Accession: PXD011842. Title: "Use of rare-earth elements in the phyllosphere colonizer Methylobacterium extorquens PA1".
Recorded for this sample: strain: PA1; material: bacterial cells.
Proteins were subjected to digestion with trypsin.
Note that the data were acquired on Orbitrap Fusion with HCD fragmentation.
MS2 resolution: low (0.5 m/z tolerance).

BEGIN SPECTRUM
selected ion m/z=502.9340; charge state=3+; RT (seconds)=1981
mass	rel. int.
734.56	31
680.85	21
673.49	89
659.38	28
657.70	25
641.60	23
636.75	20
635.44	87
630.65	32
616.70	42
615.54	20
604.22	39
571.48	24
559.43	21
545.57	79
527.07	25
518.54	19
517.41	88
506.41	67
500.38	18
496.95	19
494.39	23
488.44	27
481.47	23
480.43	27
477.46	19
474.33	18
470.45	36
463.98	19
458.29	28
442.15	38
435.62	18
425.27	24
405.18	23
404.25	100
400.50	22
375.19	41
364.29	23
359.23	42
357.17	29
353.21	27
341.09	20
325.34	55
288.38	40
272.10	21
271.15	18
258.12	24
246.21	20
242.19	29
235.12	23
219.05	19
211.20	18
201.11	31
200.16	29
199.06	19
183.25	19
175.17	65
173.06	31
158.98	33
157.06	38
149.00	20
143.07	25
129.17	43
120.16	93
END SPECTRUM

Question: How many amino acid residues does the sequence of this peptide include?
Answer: Peptide length = 14 residues.

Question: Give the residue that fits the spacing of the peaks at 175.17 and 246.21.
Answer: Gap of 71.04 observed, consistent with residue mass 71.04 for alanine (A).

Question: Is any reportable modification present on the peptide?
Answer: None to report.

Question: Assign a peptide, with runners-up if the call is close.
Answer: FSKLQTEGAGEIAR [99%]

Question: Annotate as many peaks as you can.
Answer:
120.16 immonium F
175.17 y1
235.12 b2
246.21 y2
359.23 y3
458.29 b4-H2O
488.44 y4
545.57 y5
673.49 y7

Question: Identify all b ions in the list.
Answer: b2.

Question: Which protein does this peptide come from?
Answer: Complex I NDUFA9 subunit family protein (KEC54_07900, A0AAX3WLL1), residues 103 to 116 (not unique: other genes encoding it, 1).

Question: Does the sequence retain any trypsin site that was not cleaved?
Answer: 1, after K3.